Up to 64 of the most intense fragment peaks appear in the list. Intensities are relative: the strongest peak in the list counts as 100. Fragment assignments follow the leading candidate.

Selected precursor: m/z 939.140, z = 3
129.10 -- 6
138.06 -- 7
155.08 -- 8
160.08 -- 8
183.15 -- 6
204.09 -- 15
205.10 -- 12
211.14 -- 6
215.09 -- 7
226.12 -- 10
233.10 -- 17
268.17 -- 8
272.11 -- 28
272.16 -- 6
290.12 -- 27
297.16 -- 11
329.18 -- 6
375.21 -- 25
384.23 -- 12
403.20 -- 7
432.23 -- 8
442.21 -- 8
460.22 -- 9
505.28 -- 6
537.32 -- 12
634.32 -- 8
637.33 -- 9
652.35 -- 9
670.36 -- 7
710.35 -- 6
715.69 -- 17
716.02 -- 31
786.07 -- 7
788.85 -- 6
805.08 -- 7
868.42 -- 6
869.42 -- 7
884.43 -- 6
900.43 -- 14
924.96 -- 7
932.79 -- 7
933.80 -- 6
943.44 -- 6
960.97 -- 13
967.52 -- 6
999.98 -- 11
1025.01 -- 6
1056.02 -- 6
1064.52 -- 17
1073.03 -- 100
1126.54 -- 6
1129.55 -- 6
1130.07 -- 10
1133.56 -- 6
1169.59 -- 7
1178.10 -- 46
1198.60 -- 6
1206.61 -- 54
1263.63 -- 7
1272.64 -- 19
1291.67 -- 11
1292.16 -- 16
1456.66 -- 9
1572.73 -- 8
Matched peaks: 129.10 = y1-H2O, 155.08 = int. GP, 183.15 = int. PL-CO, 205.10 = a2, 211.14 = int. PL, 215.09 = b2-H2O, 226.12 = int. PQ, 233.10 = b2, 268.17 = int. LGP, 272.11 = b3-H2O, 272.16 = int. TGL, 290.12 = b3, 297.16 = int. PQA, 329.18 = int. TGLG, 375.21 = a4, 403.20 = b4, 432.23 = a5, 442.21 = b5-H2O, 460.22 = b5, 505.28 = y4, 634.32 = y5, 652.35 = b7-H2O, 670.36 = b7, 868.42 = y14++, 900.43 = y7, 924.96 = y15++, 1064.52 = y18-NH3++, 1073.03 = y18++, 1169.59 = y20-NH3++, 1178.10 = y20++, 1206.61 = y21++, 1272.64 = y10, 1291.67 = y23++
Peptide call: MTGLGPLPQALYNGEPFKHEEMNIK via the M+1 peak
Conf.: 0.90
Elemental formula: C126H196N32O37S2; Matched intensity: 65%; Bond coverage: 11 of 24; Protein's organism: Homo sapiens

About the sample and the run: The sample comes from Homo sapiens. Digestion enzyme: trypsin. The data were collected using HCD fragmentation.